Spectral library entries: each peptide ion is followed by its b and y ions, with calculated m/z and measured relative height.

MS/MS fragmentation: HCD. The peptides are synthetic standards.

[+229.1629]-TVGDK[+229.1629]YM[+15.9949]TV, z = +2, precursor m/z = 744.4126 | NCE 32
331.2179	360	b1
430.2863	280	b2
480.2999	190	b5(2+)
487.3078	90	b3
561.8316	420	b6(2+)
602.3347	999	b4
635.3493	509	b7(2+)
685.8732	350	b8(2+)
886.4905	350	y5
1058.5389	160	y7
1157.6074	120	y8
1269.6913	180	b7

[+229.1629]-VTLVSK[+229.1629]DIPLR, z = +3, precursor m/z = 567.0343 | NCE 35
175.1190	210	y1
329.2386	100	b1
385.2558	80	y3
430.2863	40	b2
485.8160	10	y6(2+)
498.3398	559	y4
529.3320	20	y7(2+)
543.3704	70	b3
543.8680	30	b6(2+)
578.8662	30	y8(2+)
601.3815	999	b7(2+)
613.3668	10	y5
635.4082	40	y9(2+)
642.4388	40	b4
657.9235	250	b8(2+)
685.9321	150	y10(2+)
706.4499	50	b9(2+)
729.4708	30	b5
762.9919	120	b10(2+)

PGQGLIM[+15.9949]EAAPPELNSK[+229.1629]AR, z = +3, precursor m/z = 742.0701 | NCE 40
155.0815	90	b2
175.1190	180	y1
246.1561	10	y2
283.1401	210	b3
340.1616	250	b4
402.7481	20	y5(2+)
453.2456	110	b5
459.2901	100	y6(2+)
523.8114	20	y7(2+)
566.3297	40	b6
572.3378	290	y8(2+)
603.4139	20	y3
620.8642	999	y9(2+)
656.3828	160	y10(2+)
690.4460	30	y4
691.9013	110	y11(2+)
756.4226	80	y12(2+)
804.4889	50	y5
829.9403	20	y13(2+)
917.5730	100	y6
1046.6156	60	y7
1143.6683	340	y8
1240.7211	619	y9
1311.7582	100	y10
1382.7953	50	y11
1511.8379	30	y12

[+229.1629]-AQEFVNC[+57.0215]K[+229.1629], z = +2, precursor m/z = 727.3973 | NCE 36
301.2073	749	b1
376.2757	559	y1
429.2659	609	b2
536.3064	639	y2
558.3085	879	b3
650.3493	859	y3
705.3769	999	b4
749.4177	490	y4
804.4453	649	b5
896.4861	370	y5
918.4882	350	b6
1025.5287	160	y6
1153.5873	589	y7

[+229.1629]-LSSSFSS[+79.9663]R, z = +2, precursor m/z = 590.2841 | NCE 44
175.1190	749	y1
343.2543	529	b1
430.2863	290	b2
517.3184	480	b3
604.3503	999	b4
751.4188	230	b5

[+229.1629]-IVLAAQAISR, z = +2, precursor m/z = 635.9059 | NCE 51
175.1190	659	y1
262.1510	160	y2
343.2543	999	b1
375.2350	60	y3
442.3227	869	b2
446.2722	80	y4
555.4067	789	b3
574.3307	30	y5
626.4438	779	b4
645.3679	40	y6
697.4810	220	b5
716.4050	50	y7
825.5396	40	b6
829.4890	30	y8
928.5574	30	y9

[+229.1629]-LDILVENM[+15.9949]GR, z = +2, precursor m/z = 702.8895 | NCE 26
175.1190	140	y1
232.1404	60	y2
343.2543	719	b1
458.2812	999	b2
493.2188	230	y4
571.3653	290	b3
622.2614	90	y5
684.4493	360	b4
721.3298	150	y6
783.5178	370	b5
834.4138	250	y7
912.5604	440	b6
947.4979	490	y8
1026.6033	170	b7
1062.5248	280	y9
1230.6602	100	b9

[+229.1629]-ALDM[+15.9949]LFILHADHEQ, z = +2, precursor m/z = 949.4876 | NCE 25
301.2073	70	b1
413.1779	400	y3
414.2914	90	b2
528.2049	190	y4
529.3184	310	b3
599.2420	270	y5
685.8888	60	b10(2+)
736.3009	260	y6
743.4023	200	b11(2+)
789.4378	60	b5
811.9318	400	b12(2+)
849.3849	150	y7
876.4531	999	b13(2+)
936.5062	90	b6
962.4690	70	y8
1049.5903	180	b7
1162.6743	250	b8
1299.7333	150	b9
1369.6569	110	y11
1485.7974	170	b11

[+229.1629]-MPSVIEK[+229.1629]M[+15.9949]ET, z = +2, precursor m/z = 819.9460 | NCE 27
361.2107	999	b1
458.2635	10	b2
545.2955	20	b3
622.3779	90	b7(2+)
639.8443	160	y9(2+)
644.3639	80	b4
695.8956	60	b8(2+)
753.4014	90	y4
757.4479	140	b5
760.4169	230	b9(2+)
882.4440	70	y5
886.4905	100	b6
995.5281	80	y6
1094.5964	20	y7
1181.6285	20	y8
1278.6813	569	y9

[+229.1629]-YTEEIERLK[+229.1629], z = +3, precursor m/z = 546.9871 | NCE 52
323.2341	100	y3(2+)
376.2757	999	y1
393.2336	799	b1
444.2974	50	y5(2+)
489.3598	579	y2
494.2812	659	b2
508.8187	30	y6(2+)
623.3238	909	b3
623.8638	20	y8(2+)
645.4609	20	y3
752.3664	709	b4
865.4504	70	b5
994.4930	60	b6

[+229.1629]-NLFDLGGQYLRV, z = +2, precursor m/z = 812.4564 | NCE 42
274.1874	90	y2
344.2131	979	b1
387.2714	70	y3
457.2972	390	b2
550.3348	50	y4
604.3656	190	b3
678.3933	20	y5
719.3926	999	b4
735.4148	50	y6
792.4363	140	y7
832.4766	210	b5
889.4981	170	b6
905.5203	719	y8
946.5195	200	b7
1020.5472	130	y9
1074.5781	220	b8
1167.6157	130	y10
1237.6415	50	b9
1280.6997	90	y11

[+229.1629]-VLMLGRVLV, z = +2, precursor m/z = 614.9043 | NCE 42
118.0863	50	y1
231.1703	270	y2
329.2386	709	b1
330.2387	60	y3
442.3227	579	b2
450.2885	789	b6(2+)
450.7886	230	y8(2+)
486.3398	80	y4
499.8228	130	b7(2+)
543.3613	140	y5
556.3648	110	b8(2+)
573.3632	999	b3
656.4454	150	y6
686.4473	450	b4
743.4687	260	b5
787.4858	250	y7
900.5699	589	y8

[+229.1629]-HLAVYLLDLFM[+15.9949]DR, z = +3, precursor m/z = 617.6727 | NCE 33
175.1190	120	y1
240.6602	70	b2(2+)
276.1788	370	b3(2+)
290.1459	40	y2
325.7130	649	b4(2+)
349.1705	20	y5(2+)
367.2291	130	b1
407.2447	729	b5(2+)
437.1813	110	y3
463.7867	160	b6(2+)
480.3132	150	b2
551.3503	589	b3
577.8422	220	b8(2+)
584.2497	400	y4
650.4187	999	b4
697.3338	310	y5
812.3607	629	y6
813.4821	579	b5
925.4448	420	y7
926.5661	140	b6
1038.5288	140	y8
1154.6771	30	b8
1201.5922	60	y9

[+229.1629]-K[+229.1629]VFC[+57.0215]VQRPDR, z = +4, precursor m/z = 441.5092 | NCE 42
175.1190	999	y1
194.1030	30	y3(2+)
290.1459	60	y2
294.2177	230	b1(2+)
336.1828	20	y5(2+)
343.7519	480	b2(2+)
385.7170	30	y6(2+)
387.1987	500	y3
417.2861	569	b3(2+)
465.7323	50	y7(2+)
497.3014	270	b4(2+)
530.3060	40	b9(3+)
539.2665	70	y8(2+)
546.8356	40	b5(2+)
587.4281	30	b1
588.8008	70	y9(2+)
610.8649	50	b6(2+)